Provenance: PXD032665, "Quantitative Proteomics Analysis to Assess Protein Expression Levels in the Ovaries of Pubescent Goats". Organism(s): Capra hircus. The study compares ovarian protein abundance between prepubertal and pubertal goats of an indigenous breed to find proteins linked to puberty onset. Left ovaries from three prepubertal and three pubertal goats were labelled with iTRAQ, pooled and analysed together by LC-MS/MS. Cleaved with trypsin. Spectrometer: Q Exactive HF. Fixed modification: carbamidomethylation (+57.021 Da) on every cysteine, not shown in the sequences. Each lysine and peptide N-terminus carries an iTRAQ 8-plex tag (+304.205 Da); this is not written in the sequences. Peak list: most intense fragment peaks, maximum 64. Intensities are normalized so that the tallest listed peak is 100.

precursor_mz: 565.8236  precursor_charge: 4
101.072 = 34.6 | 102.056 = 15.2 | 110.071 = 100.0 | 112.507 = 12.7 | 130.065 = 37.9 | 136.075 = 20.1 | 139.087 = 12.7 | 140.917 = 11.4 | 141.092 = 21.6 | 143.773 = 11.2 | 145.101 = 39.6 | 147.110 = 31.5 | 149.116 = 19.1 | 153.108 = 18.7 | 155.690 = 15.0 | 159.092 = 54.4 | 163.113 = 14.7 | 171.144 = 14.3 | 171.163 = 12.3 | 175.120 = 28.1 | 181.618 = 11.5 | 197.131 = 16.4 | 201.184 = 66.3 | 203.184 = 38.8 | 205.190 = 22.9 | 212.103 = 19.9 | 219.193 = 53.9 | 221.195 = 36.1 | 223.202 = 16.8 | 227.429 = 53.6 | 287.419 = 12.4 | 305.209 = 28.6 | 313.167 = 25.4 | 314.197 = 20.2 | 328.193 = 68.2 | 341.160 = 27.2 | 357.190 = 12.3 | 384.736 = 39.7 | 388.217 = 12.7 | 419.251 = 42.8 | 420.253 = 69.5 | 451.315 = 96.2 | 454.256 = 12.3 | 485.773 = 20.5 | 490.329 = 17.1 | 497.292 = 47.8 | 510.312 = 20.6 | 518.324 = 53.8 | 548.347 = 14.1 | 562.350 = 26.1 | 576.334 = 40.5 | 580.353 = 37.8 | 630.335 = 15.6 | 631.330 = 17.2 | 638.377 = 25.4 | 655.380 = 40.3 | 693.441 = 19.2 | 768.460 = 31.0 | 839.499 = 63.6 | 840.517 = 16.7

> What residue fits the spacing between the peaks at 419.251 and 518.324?
The distance between the peaks is 99.073, which fits the residue mass of valine (V), 99.068.

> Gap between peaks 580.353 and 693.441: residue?
A residue mass of 113.084, that of leucine or isoleucine (L/I), matches the observed gap of 113.088.

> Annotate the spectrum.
{"y1": 451.32, "y2": 580.35, "y3": 693.44, "b1": 419.25, "b2": 518.32, "b3": 655.38, "b3^2": 328.19, "b4": 768.46, "b4^2": 384.74, "b5": 839.50, "b5^2": 420.25, "b7^2": 497.29, "y2-H2O": 562.35, "a2": 490.33, "int(PGW)": 341.16, "int(GWL)": 357.19, "imm. Q": 101.07, "imm. E": 102.06, "imm. H": 110.07, "imm. W": 159.09, "whole tag": 305.21}

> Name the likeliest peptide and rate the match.
NVHLAPGWLM[Oxidation]QLEK
Confidence in the match: secure

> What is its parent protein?
Cytoplasmic dynein 1 heavy chain 1 (DYNC1H1, A0A452FYL3), residues 4093 to 4106; number of other genes with the same peptide: 1.

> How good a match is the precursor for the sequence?
From the calculated m/z, 565.8238, an error of -0.3 ppm follows.

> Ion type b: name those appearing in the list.
b1, b2, b3, b4, b5 and b7.